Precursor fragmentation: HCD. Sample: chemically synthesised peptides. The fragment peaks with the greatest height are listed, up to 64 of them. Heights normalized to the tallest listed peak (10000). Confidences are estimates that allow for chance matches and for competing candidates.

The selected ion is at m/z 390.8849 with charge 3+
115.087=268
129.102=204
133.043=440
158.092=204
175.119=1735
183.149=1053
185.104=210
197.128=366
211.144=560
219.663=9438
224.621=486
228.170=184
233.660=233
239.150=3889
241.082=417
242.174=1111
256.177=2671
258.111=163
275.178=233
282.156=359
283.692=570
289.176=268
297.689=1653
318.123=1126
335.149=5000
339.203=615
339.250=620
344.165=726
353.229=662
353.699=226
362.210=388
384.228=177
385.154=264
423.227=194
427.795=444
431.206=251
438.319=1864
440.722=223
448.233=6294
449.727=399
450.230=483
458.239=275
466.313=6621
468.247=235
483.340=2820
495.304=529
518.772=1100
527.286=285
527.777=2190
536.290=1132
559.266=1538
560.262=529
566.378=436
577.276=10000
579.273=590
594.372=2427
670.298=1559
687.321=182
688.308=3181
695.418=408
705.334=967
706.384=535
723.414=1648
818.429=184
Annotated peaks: y1 +R 175.119, y2 +C(cam) 335.149, y3 +L 448.233, y3 2+ 224.621, y4 +E 577.276, y5 +Q 705.334, y7 2+ +PL 458.239, y8 2+ +R 536.290, b2 +VR 256.177, b3 +P 353.229, b4 +L 466.313, b4 2+ 233.660, b5 +Q 594.372, b5 2+ 297.689, b6 +E 723.414, b6 2+ 362.210, y1-NH3 158.092, y2-NH3 318.123, y3-NH3 431.206, y4-H2O 559.266, y5-H2O 687.321, y5-NH3 688.308, y5-H2O 2+ 344.165, y7-NH3 2+ 449.727, y8-H2O 2+ 527.286, y8-NH3 2+ 527.777, b2-NH3 239.150, b5-NH3 2+ 289.176, b6-NH3 706.384, b6-NH3 2+ 353.699, a4 438.319, a5 566.378, a6 695.418, internal-PL-CO 183.149, internal-PL 211.144, internal-PLQ 339.203, internal-PLQE 468.247, internal-RPLQ 495.304, immonium C(cam) 133.043
Candidate: VRPLQELC(cam)R (prob. 0.99)
Chemical formula: C49H87N17O14S
Precursor error: -0.9 ppm
Share of listed intensity explained: 74%
Measured neutral mass: 1169.633 Da